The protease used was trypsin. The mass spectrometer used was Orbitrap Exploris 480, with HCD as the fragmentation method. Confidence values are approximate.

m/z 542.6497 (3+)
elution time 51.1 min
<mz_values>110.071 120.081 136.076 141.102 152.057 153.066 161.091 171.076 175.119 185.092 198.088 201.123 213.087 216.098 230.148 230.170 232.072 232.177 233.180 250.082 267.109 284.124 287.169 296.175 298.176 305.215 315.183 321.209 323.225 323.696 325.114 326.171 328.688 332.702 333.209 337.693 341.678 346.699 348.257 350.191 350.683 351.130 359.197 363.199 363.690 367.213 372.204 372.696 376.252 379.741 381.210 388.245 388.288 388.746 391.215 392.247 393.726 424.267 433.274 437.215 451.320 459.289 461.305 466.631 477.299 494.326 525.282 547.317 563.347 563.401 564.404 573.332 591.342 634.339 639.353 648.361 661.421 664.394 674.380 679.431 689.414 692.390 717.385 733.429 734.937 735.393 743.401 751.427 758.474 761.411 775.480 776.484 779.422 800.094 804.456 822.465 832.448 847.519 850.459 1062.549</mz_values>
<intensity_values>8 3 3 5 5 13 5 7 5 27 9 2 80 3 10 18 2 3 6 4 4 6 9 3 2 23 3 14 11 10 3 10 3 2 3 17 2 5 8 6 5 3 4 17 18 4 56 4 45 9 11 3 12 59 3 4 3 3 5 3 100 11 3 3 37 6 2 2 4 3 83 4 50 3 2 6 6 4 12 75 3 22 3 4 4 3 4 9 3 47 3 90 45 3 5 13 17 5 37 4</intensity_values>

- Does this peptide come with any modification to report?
  Yes (a TMTpro tag on the N-terminus and a TMTpro tag on K10).

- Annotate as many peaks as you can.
  y1 +K(tmtpro) (451.32) | y2 +L (564.40) | y3 +D (679.43) | y4 +P (776.48) | y4^2 (388.75) | y5 +A (847.52) | y5^2 (424.27) | b1 +(tmtpro)-A (376.25) | b2 +T (477.30) | b3 +N (591.34) | b4 +T (692.39) | b5 +S (779.42) | b6 +A (850.46) | y3-H2O (661.42) | y4-H2O (758.47) | y4-H2O^2 (379.74) | b2-H2O (459.29) | b3-H2O (573.33) | b4-H2O (674.38) | b5-H2O (761.41) | b6-H2O (832.45) | a1 (348.26) | a3 (563.35) | a4 (664.39) | a5 (751.43) | a6 (822.47) | internal-PD-CO (185.09) | internal-TN-H2O (198.09) | internal-PD (213.09) | internal-TN (216.10) | internal-APD (284.12) | internal-PDL (326.17) | whole tag (305.22)

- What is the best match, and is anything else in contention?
  (tmtpro)-ATNTSAPDLK(tmtpro) (confidence 0.99)